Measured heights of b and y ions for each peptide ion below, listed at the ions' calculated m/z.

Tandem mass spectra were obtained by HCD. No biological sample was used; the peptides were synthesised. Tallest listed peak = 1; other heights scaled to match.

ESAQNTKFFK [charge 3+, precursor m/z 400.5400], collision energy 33
147.113 : 1.00 [y1]
294.181 : 0.63 [y2]
335.700 : 0.13 [y5(2+)]
392.721 : 0.16 [y6(2+)]
441.250 : 0.79 [y3]
456.751 : 0.15 [y7(2+)]
492.269 : 0.31 [y8(2+)]
535.785 : 0.06 [y9(2+)]
569.345 : 0.34 [y4]
670.392 : 0.36 [y5]
784.435 : 0.44 [y6]
912.494 : 0.05 [y7]

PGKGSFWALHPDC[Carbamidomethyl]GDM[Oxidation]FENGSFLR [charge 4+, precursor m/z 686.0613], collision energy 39
155.081 : 0.42 [b2]
175.119 : 0.93 [y1]
214.119 : 0.05 [b5(2+)]
283.176 : 0.24 [b3]
288.203 : 0.24 [y2]
340.198 : 0.05 [b4]
380.692 : 0.05 [b7(2+)]
416.211 : 0.05 [b8(2+)]
427.230 : 0.06 [b5]
435.271 : 0.22 [y3]
485.228 : 0.04 [b13(3+)]
522.303 : 0.17 [y4]
541.283 : 0.05 [b10(2+)]
542.577 : 0.06 [b15(3+)]
574.298 : 0.09 [b6]
579.325 : 0.65 [y5]
647.322 : 0.15 [b12(2+)]
693.368 : 1.00 [y6]
755.848 : 0.07 [b14(2+)]
813.362 : 0.25 [b15(2+)]
822.410 : 0.33 [y7]
831.415 : 0.08 [b8]
886.880 : 0.08 [b16(2+)]
944.499 : 0.14 [b9]
969.479 : 0.14 [y8]
1081.558 : 0.19 [b10]

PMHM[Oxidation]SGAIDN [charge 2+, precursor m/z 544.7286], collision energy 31
133.061 : 0.62 [y1]
229.101 : 0.01 [b2]
248.088 : 0.70 [y2]
329.128 : 0.07 [b6(2+)]
361.172 : 0.04 [y3]
364.646 : 0.29 [b7(2+)]
366.159 : 0.11 [b3]
421.188 : 0.06 [b8(2+)]
478.702 : 0.41 [b9(2+)]
513.195 : 0.09 [b4]
600.227 : 0.07 [b5]
657.248 : 0.10 [b6]
728.285 : 1.00 [b7]
841.370 : 0.40 [b8]
956.396 : 0.23 [b9]

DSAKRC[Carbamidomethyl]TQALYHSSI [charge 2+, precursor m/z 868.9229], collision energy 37
110.071 : 1.00 [imm. H]
219.134 : 0.03 [y2]
274.103 : 0.05 [b3]
443.225 : 0.32 [y4]
509.740 : 0.10 [b9(2+)]
558.299 : 0.05 [b5]
566.282 : 0.10 [b10(2+)]
606.288 : 0.07 [y5]
647.814 : 0.05 [b11(2+)]
716.344 : 0.25 [b12(2+)]
759.860 : 0.18 [b13(2+)]
803.376 : 0.04 [b14(2+)]
947.436 : 0.06 [b8]
1018.473 : 0.17 [b9]
1131.557 : 0.32 [b10]
1294.621 : 0.31 [b11]

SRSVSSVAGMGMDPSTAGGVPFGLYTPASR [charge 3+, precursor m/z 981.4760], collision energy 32
175.119 : 0.05 [y1]
262.151 : 0.02 [y2]
430.241 : 0.17 [y4]
531.289 : 0.09 [y5]
554.793 : 0.21 [y10(2+)]
604.327 : 0.02 [y11(2+)]
694.352 : 0.19 [y6]
703.373 : 0.07 [b7]
774.410 : 0.10 [b8]
807.436 : 0.06 [y7]
831.432 : 0.06 [b9]
864.457 : 0.22 [y8]
962.467 : 0.11 [y19(2+)]
962.472 : 0.11 [b10]
1011.526 : 0.11 [y9]
1019.494 : 0.04 [b11]
1108.579 : 1.00 [y10]
1150.534 : 0.07 [b12]
1207.647 : 0.05 [y11]
1264.668 : 0.04 [y12]
1265.561 : 0.40 [b13]
1321.690 : 0.13 [y13]
1392.727 : 0.04 [y14]
1493.775 : 0.02 [y15]
1735.774 : 0.03 [b19]
1792.886 : 0.02 [y18]
1834.842 : 0.04 [b20]

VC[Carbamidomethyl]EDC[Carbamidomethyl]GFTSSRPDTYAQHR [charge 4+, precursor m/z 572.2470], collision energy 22
175.119 : 0.03 [y1]
220.622 : 0.01 [y3(2+)]
256.140 : 0.04 [y4(2+)]
260.106 : 0.46 [b2]
312.178 : 0.03 [y2]
337.672 : 0.03 [y5(2+)]
388.196 : 0.09 [y6(2+)]
389.149 : 0.06 [b3]
439.881 : 0.03 [y11(3+)]
440.236 : 0.08 [y3]
473.564 : 0.29 [y12(3+)]
494.236 : 0.03 [y8(2+)]
504.176 : 0.05 [b4]
511.274 : 0.12 [y4]
522.587 : 0.09 [y13(3+)]
541.594 : 0.07 [y14(3+)]
594.937 : 0.19 [y15(3+)]
615.802 : 0.16 [y10(2+)]
633.280 : 0.17 [y16(3+)]
659.318 : 0.64 [y11(2+)]
674.337 : 0.02 [y5]
676.294 : 0.64 [y17(3+)]
709.842 : 1.00 [y12(2+)]
721.228 : 0.27 [b6]
729.637 : 0.42 [y18(3+)]
756.298 : 0.03 [b13(2+)]
775.385 : 0.02 [y6]
783.376 : 0.11 [y13(2+)]
806.822 : 0.05 [b14(2+)]
811.887 : 0.12 [y14(2+)]
868.296 : 0.06 [b7]
888.354 : 0.02 [b15(2+)]
891.902 : 0.04 [y15(2+)]
949.416 : 0.03 [y16(2+)]
987.464 : 0.01 [y8]